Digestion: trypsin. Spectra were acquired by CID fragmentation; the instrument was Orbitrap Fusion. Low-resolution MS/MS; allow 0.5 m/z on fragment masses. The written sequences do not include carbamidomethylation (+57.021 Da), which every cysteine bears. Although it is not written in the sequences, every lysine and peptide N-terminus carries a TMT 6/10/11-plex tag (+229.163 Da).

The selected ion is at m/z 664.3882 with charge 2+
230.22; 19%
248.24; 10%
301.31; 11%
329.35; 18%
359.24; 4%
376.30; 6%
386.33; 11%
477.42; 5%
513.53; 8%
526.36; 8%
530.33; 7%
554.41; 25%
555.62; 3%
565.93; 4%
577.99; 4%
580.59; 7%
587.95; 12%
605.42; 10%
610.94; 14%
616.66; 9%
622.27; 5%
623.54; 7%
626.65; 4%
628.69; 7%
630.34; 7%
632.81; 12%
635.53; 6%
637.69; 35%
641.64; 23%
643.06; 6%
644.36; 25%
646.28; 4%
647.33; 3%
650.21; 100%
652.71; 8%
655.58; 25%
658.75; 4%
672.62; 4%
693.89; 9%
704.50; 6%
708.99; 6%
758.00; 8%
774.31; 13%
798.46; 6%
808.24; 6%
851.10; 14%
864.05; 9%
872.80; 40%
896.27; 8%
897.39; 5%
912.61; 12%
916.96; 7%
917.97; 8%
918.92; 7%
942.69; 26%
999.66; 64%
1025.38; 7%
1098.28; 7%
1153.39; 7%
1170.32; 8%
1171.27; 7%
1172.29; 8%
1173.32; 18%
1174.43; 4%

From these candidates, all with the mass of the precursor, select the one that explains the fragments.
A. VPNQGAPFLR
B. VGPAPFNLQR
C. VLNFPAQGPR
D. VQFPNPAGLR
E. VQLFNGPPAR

B - VGPAPFNLQR. The number of matched b and y ions is 3 for A, 11 for B, 4 for C, 5 for D and 5 for E.

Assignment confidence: very strong
Matched peaks:
y9 999.66
y8 942.69
precursor-H2O^2 655.58
b4 554.41
b1 329.35
b7 912.61
b2 386.33
a1 301.31
a4 526.36
a5 623.54
y4 530.33
b6 798.46